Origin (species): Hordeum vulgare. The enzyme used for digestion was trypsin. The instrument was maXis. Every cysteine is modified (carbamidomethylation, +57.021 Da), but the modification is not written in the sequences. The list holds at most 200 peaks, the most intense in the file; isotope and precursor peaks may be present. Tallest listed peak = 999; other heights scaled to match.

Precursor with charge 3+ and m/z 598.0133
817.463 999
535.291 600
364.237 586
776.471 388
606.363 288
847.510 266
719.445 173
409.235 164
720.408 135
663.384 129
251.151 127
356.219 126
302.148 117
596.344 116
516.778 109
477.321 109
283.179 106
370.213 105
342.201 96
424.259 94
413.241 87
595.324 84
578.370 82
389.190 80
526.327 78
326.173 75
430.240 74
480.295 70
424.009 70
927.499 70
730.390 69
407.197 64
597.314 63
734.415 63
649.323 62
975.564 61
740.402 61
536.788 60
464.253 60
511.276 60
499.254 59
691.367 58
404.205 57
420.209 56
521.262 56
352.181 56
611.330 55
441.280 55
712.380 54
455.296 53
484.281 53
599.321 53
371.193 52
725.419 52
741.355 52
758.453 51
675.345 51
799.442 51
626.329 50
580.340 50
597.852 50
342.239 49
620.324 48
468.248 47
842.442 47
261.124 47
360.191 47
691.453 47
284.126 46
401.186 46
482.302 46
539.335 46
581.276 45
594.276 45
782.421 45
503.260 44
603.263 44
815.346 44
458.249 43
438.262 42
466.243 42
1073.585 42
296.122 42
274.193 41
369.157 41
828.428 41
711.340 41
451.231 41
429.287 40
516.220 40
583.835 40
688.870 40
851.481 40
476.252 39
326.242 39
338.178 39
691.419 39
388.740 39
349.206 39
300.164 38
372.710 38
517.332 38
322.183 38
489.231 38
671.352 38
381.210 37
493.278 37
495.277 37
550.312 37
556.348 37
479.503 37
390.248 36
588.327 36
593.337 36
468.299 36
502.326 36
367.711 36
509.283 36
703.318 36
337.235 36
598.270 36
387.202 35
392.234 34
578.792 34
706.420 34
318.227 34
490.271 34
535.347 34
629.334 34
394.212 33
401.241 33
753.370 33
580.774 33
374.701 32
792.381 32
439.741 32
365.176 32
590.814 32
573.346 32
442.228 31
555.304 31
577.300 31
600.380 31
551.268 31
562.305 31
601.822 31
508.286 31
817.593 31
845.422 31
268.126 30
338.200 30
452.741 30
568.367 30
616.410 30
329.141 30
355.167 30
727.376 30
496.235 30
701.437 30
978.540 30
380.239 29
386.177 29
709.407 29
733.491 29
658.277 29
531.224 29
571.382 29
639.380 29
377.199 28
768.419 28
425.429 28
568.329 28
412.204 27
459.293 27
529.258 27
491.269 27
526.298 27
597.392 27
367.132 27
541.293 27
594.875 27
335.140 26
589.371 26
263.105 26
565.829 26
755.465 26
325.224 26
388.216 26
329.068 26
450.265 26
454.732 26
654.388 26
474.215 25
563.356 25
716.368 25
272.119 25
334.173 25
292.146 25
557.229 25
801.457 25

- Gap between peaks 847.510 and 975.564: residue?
  The gap equals 128.054 and corresponds to glutamine (Q), which has a residue mass of 128.059.

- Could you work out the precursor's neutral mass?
  It comes to 1791.018 Da, via (m/z − 1.00728) × 3.

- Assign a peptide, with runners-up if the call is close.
  LHIIELGAQPGKPGFSK, 99%

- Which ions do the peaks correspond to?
  251.15 b2+; 283.18 int. PGK; 356.22 int. IIE; 364.24 b3+; 370.21 int. LGAQ; 371.19 int. ELGA; 388.74 b7++; 409.24 y8++; 413.24 int. IELG; 424.26 b8++; 477.32 b4+; 493.28 int. HIIE; 535.29 y5+; 578.37 a5+; 606.36 b5+; 663.38 y6+; 691.45 a6+; 701.44 b6-H2O+; 719.45 b6+; 720.41 y7+; 776.47 b7+; 817.46 y8+; 847.51 b8+; 975.56 b9+; 1073.59 y11+